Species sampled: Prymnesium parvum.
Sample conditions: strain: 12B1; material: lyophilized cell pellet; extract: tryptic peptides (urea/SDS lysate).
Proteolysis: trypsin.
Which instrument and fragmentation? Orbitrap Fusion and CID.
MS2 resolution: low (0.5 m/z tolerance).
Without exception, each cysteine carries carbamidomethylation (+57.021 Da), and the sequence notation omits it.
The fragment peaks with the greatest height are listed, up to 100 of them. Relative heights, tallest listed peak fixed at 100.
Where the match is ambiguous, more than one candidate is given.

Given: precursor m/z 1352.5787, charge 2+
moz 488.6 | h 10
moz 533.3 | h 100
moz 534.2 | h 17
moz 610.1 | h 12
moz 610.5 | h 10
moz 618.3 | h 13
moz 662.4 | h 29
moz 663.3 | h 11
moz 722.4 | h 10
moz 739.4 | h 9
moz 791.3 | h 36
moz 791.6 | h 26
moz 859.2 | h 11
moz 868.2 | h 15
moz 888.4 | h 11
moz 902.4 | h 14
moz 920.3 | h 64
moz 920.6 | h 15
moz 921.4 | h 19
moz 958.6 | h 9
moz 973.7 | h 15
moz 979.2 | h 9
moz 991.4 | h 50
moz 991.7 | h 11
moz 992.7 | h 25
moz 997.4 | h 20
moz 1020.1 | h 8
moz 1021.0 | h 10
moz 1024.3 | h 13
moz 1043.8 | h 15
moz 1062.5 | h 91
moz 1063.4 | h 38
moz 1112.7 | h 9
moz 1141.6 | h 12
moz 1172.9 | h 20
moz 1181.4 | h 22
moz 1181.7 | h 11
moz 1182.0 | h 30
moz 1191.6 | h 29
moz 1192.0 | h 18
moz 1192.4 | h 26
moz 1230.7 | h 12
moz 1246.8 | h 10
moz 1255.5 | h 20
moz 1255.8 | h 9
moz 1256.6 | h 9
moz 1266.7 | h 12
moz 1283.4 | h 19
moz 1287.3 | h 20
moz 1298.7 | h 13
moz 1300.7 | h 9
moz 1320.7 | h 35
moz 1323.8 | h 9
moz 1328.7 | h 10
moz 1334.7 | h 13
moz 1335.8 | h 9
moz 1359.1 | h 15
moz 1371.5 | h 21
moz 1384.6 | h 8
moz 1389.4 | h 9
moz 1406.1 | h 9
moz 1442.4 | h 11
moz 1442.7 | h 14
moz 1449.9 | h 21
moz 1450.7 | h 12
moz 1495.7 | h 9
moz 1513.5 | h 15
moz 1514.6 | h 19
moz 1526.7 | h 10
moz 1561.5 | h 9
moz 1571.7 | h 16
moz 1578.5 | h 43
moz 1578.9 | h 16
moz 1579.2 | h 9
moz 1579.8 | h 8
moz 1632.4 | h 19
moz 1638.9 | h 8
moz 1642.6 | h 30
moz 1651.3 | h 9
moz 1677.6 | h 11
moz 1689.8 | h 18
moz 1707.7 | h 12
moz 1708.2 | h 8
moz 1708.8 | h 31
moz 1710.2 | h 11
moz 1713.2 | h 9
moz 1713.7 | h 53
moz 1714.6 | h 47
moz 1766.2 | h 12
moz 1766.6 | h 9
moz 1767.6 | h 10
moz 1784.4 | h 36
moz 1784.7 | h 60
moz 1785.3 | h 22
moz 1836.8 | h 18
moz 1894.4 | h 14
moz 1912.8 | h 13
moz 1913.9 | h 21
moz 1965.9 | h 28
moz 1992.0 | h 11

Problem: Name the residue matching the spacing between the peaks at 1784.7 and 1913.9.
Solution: They sit 129.2 apart, and that matches glutamate (E) (residue mass 129.0).

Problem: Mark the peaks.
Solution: y5 at 533.3 | y6 +E at 662.4 | y7 +E at 791.3 | y8 +E at 920.3 | y9 +A at 991.4 | y10 +A at 1062.5 | y11 +E at 1191.6 | y12 +E at 1320.7 | y14 +EE at 1578.5 | y15 +E at 1707.7 | y16 +E at 1836.8 | y17 +E at 1965.9 | y21++ at 1182.0 | b7 at 610.5 | b8 +E at 739.4 | b10 +EE at 997.4 | b12 +EE at 1255.5 | b13 +E at 1384.6 | b14 +E at 1513.5 | b15 +E at 1642.6 | b16 +A at 1713.7 | b17 +A at 1784.7 | b18 +E at 1913.9 | y8-H2O at 902.4 | y15-H2O at 1689.8 | b14-H2O at 1495.7 | y5 13C at 534.2 | y6 13C at 663.3 | y10 13C at 1063.4 | b16 13C at 1714.6

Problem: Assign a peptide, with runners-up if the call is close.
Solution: AAAEPAVEEEEEEEEAAEEEPAAFK (almost certain)

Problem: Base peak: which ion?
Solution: m/z 533.3 is assigned as y5, that is, the last 5 residues (PAAFK), charge 1+.

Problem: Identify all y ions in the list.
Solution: y5, y6, y7, y8, y9, y10, y11, y12, y14, y15, y16, y17 and y21.

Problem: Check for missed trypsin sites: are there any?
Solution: No, none.